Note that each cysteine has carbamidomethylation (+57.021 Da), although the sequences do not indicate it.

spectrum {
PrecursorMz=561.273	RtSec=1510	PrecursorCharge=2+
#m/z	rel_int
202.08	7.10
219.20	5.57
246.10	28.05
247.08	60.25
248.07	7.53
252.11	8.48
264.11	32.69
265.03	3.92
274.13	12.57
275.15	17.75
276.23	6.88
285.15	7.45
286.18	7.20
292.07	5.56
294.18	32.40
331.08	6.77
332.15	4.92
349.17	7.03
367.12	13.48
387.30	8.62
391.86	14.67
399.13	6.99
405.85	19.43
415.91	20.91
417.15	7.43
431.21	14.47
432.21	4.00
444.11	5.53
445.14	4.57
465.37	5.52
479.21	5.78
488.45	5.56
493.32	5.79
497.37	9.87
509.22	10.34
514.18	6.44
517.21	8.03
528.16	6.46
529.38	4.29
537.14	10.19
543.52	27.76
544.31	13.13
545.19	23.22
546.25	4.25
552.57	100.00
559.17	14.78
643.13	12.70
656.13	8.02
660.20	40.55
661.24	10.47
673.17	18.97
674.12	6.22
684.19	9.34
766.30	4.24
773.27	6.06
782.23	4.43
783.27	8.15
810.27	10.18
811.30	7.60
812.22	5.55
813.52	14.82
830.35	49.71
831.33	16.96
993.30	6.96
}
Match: QYGLDNHFK
How sure: 0.99
Calculated monoisotopic mass: 1120.5302 Da | Cleavages seen: 7 of 8 | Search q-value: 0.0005 | Measured neutral mass: 1120.531 Da | Order taken from the database: F8-K9
Ions assigned: y2 at 294.18; y3 at 431.21; y4 at 545.19; y5 at 660.20; y6 at 773.27; y6^2 at 387.30; y7 at 830.35; y7^2 at 415.91; y8^2 at 497.37; b2 at 292.07; b3 at 349.17; y4-NH3 at 528.16; b2-H2O at 274.13; b2-NH3 at 275.15; b3-H2O at 331.08; b4-H2O at 444.11; b5-H2O at 559.17; b6-H2O at 673.17; b7-H2O at 810.27; a2 at 264.11; precursor-H2O^2 at 552.57; y3+i at 432.21; y4+i at 546.25; y5+i at 661.24; b6-H2O+i at 674.12; y7+i at 831.33

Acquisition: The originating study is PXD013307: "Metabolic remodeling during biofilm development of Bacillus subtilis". Sample from Bacillus subtilis subsp. subtilis NCIB 3610 = ATCC 6051 = DSM 10. Sample details: strain: NCIB 3610; material: pellicle biofilm cells; time: 28 h. Peptides were produced with trypsin as the protease. Fragmentation mode: HCD. Fragments were measured at unit resolution, so match them within 0.5 m/z.